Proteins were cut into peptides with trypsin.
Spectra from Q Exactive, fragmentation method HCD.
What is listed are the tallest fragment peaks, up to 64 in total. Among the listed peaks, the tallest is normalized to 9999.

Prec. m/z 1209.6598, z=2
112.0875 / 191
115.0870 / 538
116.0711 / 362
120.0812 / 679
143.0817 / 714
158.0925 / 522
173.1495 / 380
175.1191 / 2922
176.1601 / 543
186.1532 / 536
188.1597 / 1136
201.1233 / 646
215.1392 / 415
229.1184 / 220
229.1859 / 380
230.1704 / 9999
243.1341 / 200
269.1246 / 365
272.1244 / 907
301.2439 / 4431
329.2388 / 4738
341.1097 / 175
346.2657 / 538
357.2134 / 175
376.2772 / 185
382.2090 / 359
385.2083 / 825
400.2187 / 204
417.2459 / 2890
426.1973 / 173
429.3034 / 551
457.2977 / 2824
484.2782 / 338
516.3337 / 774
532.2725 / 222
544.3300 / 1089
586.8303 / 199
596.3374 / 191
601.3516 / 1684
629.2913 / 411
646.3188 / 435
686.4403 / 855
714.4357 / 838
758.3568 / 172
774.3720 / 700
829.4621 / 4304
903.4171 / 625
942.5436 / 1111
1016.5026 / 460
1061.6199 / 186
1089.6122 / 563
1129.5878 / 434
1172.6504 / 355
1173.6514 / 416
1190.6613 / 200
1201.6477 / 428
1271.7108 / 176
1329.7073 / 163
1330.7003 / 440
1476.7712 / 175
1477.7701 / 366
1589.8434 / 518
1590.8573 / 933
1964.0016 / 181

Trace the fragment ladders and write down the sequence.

Precursor record: m/z 1209.6598 | charge 2+ | neutral mass 2417.305 Da.

y series from the C-terminal end, starting value H2O + H+ (19.018):
y1 175.1191: +156.1013 = R
y3 417.2459: +242.1268 = a mass that would fit E + L/I
y4 532.2725: +115.0266 = D
y5 646.3188: +114.0463 = N
y6 774.3720: +128.0532 = Q
y7 903.4171: +129.0451 = E
y8 1016.5026: +113.0855 = L/I
y9 1129.5878: +113.0852 = L/I
y11 1329.7073: +200.1195 = a mass that would fit L/I + S, or T + V
y12 1476.7712: +147.0639 = F
y13 1589.8434: +113.0722 = L/I
From: last y ion; to: whole peptide (MH+); difference: 828.47 = an unresolved gap

The b ions, taken from the N-terminus, build up from a proton (1.007):
b1 329.2388: +328.2315 = V with the terminal +229.16
b2 457.2977: +128.0589 = Q
b3 544.3300: +87.0323 = S
b4 601.3516: +57.0216 = G
b5 714.4357: +113.0841 = L/I
b6 829.4621: +115.0264 = D
b7 942.5436: +113.0815 = L/I
b8 1089.6122: +147.0686 = F
b9 1190.6613: +101.0491 = T

From b 1190.6613, y 1129.5878 and the neutral mass: 99.07 = V

Partial sequence: (tmt)-VQSGLDLFTVLLEQND[gap 242.1268]R. L = Leu or Ile.

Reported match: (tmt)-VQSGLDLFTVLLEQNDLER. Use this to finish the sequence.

- LE: calculated 242.127, observed 242.1268
Calculated mass 2417.300 Da; observed 2417.305 Da.

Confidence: 99%
Ions assigned: 230.1704 (whole tag), 329.2388 (b1), 301.2439 (a1), 829.4621 (b6), 175.1191 (y1), 417.2459 (y3), 457.2977 (b2), 601.3516 (b4), 942.5436 (b7), 544.3300 (b3), 1590.8573 (y13 iso1), 686.4403 (a5), 714.4357 (b5), 516.3337 (a3), 774.3720 (y6), 120.0812 (imm(F)), 201.1233 (internal TV), 903.4171 (y7), 1089.6122 (b8), 429.3034 (a2), 158.0925 (y1-17), 1589.8434 (y13), 1016.5026 (y8), 646.3188 (y5), 1129.5878 (y9), 1173.6514 (b9-18 iso1), 215.1392 (internal LE-28), 629.2913 (y5-17), 1172.6504 (b9-18), 484.2782 (internal LLEQ), 532.2725 (y4), 229.1184 (internal LD), 400.2187 (y3-17), 243.1341 (internal LE), 1190.6613 (b9), 112.0875 (imm(R-17)), 1061.6199 (a8), 1271.7108 (b10-18), 1476.7712 (y12), 1329.7073 (y11)